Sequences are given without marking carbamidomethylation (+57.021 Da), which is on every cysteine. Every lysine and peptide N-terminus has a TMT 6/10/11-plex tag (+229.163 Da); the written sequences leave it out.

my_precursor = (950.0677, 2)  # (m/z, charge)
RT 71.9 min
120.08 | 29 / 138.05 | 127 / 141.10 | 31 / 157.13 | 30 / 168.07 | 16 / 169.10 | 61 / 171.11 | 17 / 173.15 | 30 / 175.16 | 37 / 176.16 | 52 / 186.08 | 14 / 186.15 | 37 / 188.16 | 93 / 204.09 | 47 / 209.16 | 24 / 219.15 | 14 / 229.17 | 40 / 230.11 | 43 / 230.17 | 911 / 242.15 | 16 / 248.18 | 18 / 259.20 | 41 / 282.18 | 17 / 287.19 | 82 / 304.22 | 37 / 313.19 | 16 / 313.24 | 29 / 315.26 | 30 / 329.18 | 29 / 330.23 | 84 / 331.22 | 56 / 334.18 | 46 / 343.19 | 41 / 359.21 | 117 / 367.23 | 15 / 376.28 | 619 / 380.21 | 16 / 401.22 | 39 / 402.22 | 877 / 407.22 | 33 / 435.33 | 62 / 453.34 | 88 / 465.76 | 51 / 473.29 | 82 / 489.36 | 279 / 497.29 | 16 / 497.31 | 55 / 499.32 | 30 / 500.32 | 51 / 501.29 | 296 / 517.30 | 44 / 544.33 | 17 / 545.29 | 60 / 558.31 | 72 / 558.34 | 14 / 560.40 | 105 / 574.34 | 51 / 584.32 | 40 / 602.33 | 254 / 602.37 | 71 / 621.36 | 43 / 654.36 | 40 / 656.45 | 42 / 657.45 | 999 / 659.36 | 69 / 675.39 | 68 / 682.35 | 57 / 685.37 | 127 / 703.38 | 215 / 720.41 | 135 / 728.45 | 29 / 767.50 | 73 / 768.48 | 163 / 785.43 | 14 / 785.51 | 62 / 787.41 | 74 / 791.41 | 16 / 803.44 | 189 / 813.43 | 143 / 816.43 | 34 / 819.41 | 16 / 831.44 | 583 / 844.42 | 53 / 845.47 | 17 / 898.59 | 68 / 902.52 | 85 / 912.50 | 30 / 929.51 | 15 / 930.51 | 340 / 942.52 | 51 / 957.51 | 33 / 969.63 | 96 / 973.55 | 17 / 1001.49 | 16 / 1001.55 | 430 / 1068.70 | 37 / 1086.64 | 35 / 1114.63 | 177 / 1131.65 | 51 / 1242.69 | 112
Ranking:
1. GDVTTQVALQPALK	99%
Calculated monoisotopic mass: 1898.1243 Da
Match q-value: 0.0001
Protein: Superoxide dismutase [Mn], mitochondrial (Sod2, P09671)
Neutral mass: 1898.121 Da
Order not fixed by the main ion series: none
Annotation: y(1) = 376.28, y(2) = 489.36, y(3) = 560.40, y(4) = 657.45, y(5) = 785.51, y(6) = 898.59, y(7) = 969.63, y(8) = 1068.70, b(1) = 287.19, b(2) = 402.22, b(3) = 501.29, b(4) = 602.33, b(5) = 703.38, b(6) = 831.44, b(7) = 930.51, b(8) = 1001.55, b(9) = 1114.63, b(10) = 1242.69, y(5)-NH3 = 768.48, b(4)-H2O = 584.32, b(5)-H2O = 685.37, b(6)-H2O = 813.43, b(7)-H2O = 912.50, a(1) = 259.20, a(3) = 473.29, a(4) = 574.34, a(5) = 675.39, a(6) = 803.44, a(7) = 902.52, a(8) = 973.55, a(9) = 1086.64, internal-PA-CO = 141.10, internal-PA = 169.10, internal-VA = 171.11, internal-TQ = 230.11, internal-LQ = 242.15, internal-PAL = 282.18, internal-ALQ = 313.19, internal-TQV = 329.18, cleaved tag = 230.17

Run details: Taxonomy: Mus musculus. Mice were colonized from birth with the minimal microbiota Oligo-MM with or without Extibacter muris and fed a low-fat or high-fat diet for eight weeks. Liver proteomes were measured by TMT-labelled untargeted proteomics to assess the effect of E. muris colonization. Sample details: material: liver. The protein sample was treated with trypsin for digestion. The peptides were measured on Q Exactive HF.